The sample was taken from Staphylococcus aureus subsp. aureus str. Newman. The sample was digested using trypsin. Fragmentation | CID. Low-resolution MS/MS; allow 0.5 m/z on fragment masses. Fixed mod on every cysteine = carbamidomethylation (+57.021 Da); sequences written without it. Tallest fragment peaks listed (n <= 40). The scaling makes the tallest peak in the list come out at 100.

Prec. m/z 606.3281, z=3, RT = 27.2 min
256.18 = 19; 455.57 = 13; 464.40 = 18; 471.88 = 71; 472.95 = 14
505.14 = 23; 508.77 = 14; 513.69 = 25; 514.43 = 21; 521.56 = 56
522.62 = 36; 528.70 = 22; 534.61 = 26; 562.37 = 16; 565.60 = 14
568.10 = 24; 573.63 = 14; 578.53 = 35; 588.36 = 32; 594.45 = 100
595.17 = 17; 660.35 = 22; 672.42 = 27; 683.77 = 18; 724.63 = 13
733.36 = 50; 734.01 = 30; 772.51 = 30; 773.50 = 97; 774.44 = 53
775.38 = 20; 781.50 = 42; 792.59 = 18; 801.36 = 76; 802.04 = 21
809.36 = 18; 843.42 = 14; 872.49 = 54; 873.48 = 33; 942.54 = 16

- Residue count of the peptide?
  Residue count: 16.

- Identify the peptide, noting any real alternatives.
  {"NTK(+8)VENDK(+8)VTTSVETK(+8)": "almost certain, 99%"}

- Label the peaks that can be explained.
  773.50 y7, 801.36 y14²⁺, 521.56 b14³⁺, 872.49 y8, 774.44 y7 iso1, 733.36 y13²⁺, 781.50 b14²⁺, 873.48 y8 iso1, 772.51 b14-H2O²⁺, 672.42 y6, 505.14 y9²⁺, 256.18 y2, 683.77 y12²⁺, 792.59 y14-H2O²⁺ or b7-NH3, 809.36 b7, 464.40 b8-H2O²⁺, 562.37 y10²⁺ or b5-H2O, 573.63 b10²⁺, 724.63 y13-H2O²⁺

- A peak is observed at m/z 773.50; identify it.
  m/z 773.50, ion y7, the last 7 residues (TTSVETK), charge 1+.

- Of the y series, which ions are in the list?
  y2, y6, y7, y8, y9, y12, y13 and y14.